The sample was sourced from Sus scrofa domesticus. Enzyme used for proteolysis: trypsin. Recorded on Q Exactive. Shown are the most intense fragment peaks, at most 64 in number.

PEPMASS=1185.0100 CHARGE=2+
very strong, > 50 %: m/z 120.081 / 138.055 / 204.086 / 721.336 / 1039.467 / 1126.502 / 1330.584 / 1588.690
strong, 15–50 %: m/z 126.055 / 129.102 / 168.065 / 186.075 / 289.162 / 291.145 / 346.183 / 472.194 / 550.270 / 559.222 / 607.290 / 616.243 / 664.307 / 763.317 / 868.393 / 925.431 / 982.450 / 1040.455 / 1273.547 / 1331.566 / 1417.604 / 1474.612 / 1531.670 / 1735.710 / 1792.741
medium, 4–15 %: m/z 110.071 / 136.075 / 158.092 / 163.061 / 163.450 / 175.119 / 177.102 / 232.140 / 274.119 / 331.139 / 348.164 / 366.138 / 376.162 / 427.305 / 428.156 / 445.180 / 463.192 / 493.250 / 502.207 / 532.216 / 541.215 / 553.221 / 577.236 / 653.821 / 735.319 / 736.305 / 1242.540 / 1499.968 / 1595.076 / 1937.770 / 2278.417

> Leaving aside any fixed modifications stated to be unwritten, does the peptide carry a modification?
No, there is none to report.

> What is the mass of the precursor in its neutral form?
Applying (m/z − 1.00728) × 2 yields 2368.005 Da.

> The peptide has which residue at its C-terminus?
That is arginine (R).

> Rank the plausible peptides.
GSGFGGGSGFGGGSGFGGGGFGGGGFGGGR (confident)

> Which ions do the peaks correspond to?
* 120.081 = immonium F
* 158.092 = y1-NH3
* 175.119 = y1
* 232.140 = y2
* 289.162 = y3
* 331.139 = b4-H2O
* 346.183 = y4
* 445.180 = b6-H2O
* 463.192 = b6
* 493.250 = y5
* 502.207 = b7-H2O
* 550.270 = y6
* 607.290 = y7
* 664.307 = y8
* 721.336 = y9
* 868.393 = y10
* 925.431 = y11
* 982.450 = y12
* 1039.467 = y13
* 1273.547 = b16

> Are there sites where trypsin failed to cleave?
No site was missed.

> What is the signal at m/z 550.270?
That's y6 at m/z 550.270, in other words the last 6 residues (GFGGGR), charge 1+.

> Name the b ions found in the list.
b6 and b16.

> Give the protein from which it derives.
Keratin 2 (KRT2, A0A8D1AGQ1), residues 103 to 132.